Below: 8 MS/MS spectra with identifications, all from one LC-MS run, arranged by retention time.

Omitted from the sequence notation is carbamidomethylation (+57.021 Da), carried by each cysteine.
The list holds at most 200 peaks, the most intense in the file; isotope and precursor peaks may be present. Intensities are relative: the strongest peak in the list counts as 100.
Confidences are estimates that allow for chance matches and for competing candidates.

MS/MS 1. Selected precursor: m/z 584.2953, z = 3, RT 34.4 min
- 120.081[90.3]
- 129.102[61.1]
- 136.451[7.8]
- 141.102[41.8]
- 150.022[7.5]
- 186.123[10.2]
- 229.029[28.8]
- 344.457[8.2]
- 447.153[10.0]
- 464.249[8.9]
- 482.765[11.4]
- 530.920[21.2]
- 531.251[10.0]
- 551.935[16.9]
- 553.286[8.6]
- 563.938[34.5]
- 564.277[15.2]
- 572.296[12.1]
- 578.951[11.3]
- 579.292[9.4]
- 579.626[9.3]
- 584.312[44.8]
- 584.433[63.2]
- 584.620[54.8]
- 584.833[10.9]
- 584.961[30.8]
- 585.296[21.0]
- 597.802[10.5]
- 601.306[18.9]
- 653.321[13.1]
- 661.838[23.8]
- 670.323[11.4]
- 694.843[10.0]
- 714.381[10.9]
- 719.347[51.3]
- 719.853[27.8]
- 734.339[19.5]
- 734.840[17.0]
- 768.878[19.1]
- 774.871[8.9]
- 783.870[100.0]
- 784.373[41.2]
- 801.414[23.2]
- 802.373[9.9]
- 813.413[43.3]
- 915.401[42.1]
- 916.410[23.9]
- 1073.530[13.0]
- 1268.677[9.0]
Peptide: KSFDSLGSQSLHTRTS
ID confidence: 0.90
Not ruled out: none in contention
Peak identities:
y4: 464.25
y5: 601.31
y6: 714.38
y7: 801.41
y10: 1073.53
b13++: 694.84
F immonium: 120.08

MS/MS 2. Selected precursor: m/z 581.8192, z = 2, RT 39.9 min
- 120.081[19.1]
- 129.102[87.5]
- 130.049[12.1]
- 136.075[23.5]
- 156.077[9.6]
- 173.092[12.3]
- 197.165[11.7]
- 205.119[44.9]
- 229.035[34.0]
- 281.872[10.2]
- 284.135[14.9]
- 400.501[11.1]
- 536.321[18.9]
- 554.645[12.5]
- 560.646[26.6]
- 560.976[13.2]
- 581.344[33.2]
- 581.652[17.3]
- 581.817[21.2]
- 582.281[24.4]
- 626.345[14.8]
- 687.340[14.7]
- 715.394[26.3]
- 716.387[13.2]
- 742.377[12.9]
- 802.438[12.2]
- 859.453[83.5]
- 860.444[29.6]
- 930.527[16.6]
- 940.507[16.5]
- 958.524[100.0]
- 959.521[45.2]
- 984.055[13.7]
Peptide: KTTGEVVSGVVS
ID confidence: 0.90
Not ruled out: none in contention
Peak identities:
y2: 205.12
b7: 715.39
b8: 802.44
b9: 859.45
b10: 958.52
b10-H2O: 940.51
a10: 930.53
precursor++: 581.82
b10 iso1: 959.52

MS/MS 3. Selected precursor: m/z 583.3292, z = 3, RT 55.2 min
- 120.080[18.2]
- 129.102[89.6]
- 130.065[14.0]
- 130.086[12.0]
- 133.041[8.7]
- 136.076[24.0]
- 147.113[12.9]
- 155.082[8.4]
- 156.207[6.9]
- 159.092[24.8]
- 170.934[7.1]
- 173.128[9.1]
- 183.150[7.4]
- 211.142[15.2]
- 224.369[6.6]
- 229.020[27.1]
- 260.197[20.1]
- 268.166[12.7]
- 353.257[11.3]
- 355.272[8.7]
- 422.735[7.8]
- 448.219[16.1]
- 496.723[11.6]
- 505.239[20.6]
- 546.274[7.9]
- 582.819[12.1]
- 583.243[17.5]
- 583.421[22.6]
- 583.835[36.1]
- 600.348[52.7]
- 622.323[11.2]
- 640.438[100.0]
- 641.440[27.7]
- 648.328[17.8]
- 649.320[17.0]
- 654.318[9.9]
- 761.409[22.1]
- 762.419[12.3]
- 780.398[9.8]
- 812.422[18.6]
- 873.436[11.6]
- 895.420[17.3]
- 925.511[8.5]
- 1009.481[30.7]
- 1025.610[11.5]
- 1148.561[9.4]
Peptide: KHNELTGDNVGPLILK
ID confidence: 0.99
Not ruled out: none in contention
Peak identities:
y1: 147.11
y2: 260.20
y6: 640.44
y10: 1025.61
b5: 622.32
b7: 780.40
b8: 895.42
b8++: 448.22
b9: 1009.48
b9++: 505.24
y1-H2O: 129.10
y1-NH3: 130.09
b9-NH3++: 496.72
int GPL: 268.17
y6 iso1: 641.44
Looks chimeric with: KLIPDPRNLT (2+, m/z 583.85): b3 355.27, y5 600.35, y7 812.42, y8 925.51

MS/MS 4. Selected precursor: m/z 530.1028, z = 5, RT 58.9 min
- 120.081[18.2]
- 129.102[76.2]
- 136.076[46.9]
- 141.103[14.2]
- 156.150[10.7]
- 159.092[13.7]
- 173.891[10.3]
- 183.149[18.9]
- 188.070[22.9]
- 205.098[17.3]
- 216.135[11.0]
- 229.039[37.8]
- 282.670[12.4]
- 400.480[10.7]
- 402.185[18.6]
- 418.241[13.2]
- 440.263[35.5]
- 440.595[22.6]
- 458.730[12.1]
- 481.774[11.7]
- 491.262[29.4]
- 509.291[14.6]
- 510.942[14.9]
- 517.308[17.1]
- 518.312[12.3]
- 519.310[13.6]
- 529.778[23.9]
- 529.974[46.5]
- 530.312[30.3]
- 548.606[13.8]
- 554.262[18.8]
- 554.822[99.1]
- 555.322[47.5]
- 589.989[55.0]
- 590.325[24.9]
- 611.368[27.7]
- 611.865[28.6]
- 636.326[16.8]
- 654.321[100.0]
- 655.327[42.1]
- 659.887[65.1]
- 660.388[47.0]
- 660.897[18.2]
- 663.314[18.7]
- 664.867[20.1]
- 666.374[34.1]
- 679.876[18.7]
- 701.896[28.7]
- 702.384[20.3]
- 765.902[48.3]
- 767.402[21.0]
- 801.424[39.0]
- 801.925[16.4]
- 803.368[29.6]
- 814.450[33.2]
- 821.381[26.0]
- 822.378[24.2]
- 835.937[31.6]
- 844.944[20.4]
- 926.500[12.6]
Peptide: KGCLELIKETGVPIAGRHAVVVGRS
ID confidence: 0.90
Not ruled out: none in contention
Peak identities:
y4: 418.24
y5: 517.31
y10++: 519.31
y11++: 554.82
y12++: 611.37
y13++: 659.89
y13+++: 440.26
b7: 814.45
b12++: 664.87
y13+++ iso1: 440.60
y5 iso1: 518.31
y11++ iso1: 555.32
y12++ iso1: 611.87
y13++ iso1: 660.39

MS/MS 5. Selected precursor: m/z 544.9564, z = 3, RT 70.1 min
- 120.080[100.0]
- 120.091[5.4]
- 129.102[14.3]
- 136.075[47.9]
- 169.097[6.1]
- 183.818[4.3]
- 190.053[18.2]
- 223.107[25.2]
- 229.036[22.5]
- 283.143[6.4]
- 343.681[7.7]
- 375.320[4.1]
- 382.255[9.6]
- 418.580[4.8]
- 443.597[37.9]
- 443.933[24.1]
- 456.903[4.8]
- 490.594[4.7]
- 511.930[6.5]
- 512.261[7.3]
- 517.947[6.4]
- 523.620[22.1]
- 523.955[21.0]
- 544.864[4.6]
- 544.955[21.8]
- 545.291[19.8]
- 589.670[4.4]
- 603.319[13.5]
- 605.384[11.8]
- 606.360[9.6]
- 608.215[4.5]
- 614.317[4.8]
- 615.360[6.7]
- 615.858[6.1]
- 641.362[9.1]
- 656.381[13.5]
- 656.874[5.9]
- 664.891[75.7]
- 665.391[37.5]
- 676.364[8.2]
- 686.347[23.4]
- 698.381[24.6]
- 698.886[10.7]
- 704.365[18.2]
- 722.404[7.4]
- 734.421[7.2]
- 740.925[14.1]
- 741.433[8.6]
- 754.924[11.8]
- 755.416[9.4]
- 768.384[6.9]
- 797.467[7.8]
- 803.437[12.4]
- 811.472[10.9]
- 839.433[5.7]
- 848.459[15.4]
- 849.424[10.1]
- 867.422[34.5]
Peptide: [Acetyl]-M[Oxidation]DPRKVNELRAFV
ID confidence: 0.90
Not ruled out: none in contention
Peak identities:
y5: 605.38
y6: 734.42
y7: 848.46
y11++: 664.89
y11+++: 443.60
y12++: 722.40
b1: 190.05
y11-NH3++: 656.38
precursor-CH4SO+++: 523.62
precursor+++: 544.96
int PRK: 382.26
F immonium: 120.08
y11+++ iso1: 443.93
precursor-CH4SO+++ iso1: 523.96
precursor+++ iso1: 545.29
y11++ iso1: 665.39

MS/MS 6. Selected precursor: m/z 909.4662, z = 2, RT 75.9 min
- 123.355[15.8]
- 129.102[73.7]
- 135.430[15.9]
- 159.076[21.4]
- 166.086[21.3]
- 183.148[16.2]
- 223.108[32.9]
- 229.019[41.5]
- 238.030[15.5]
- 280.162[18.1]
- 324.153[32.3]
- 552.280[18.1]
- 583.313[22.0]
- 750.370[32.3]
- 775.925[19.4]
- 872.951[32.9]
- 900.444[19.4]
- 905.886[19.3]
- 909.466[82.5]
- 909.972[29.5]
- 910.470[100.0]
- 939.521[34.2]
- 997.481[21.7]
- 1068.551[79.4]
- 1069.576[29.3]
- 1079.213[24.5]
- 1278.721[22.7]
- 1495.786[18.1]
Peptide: KIIQGQGVDEPLSETGF
ID confidence: 0.90
Not ruled out: none in contention
Peak identities:
y1: 166.09
y2: 223.11
y3: 324.15
y7: 750.37
b9: 939.52
b10: 1068.55
b11++: 583.31
b12: 1278.72
precursor-H2O++: 900.44
precursor++: 909.47
precursor++ iso1: 909.97

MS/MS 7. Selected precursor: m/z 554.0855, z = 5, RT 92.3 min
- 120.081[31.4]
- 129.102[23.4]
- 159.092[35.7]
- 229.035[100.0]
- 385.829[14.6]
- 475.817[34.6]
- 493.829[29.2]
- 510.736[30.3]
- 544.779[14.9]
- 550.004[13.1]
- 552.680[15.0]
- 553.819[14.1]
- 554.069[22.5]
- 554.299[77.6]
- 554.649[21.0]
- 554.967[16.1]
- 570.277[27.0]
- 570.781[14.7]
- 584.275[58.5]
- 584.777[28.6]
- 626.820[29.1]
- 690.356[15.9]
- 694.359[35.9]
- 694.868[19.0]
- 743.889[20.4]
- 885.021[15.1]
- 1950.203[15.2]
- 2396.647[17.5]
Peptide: KDETEFRNFIVWLEDQKIRHY
ID confidence: 0.90
Not ruled out: none in contention
Peak identities:
y8++: 544.78
y10++: 694.36
y11++: 743.89
b8++: 510.74
b9++: 584.28
b11++: 690.36
F immonium: 120.08
W immonium: 159.09
b9++ iso1: 584.78

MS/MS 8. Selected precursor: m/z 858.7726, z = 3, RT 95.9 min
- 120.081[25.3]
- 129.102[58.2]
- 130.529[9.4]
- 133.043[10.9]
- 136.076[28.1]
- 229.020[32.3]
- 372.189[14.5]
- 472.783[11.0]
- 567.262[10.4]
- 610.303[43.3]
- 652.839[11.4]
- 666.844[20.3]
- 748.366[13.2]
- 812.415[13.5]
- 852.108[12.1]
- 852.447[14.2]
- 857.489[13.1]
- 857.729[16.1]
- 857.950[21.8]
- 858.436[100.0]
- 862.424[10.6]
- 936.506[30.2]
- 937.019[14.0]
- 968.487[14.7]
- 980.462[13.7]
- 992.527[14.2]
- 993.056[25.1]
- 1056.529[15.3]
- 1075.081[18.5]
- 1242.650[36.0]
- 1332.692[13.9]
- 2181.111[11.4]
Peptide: KCRAPEVSQYIYQVYDSILKN
ID confidence: 0.90
Not ruled out: none in contention
Peak identities:
y10: 1242.65
b9: 1056.53
b10++: 610.30
b11: 1332.69
b11++: 666.84
b12++: 748.37
b13++: 812.42
C(cam) immonium: 133.04
Y immonium: 136.08

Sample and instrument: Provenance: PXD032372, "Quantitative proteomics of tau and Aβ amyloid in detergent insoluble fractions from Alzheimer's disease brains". The sample was taken from Homo sapiens. Conditions of this sample: material: frontal cortex; clinical group: Alzheimer's disease. Proteins were cut into peptides with Lys-N. Instrument: Orbitrap Eclipse, HCD.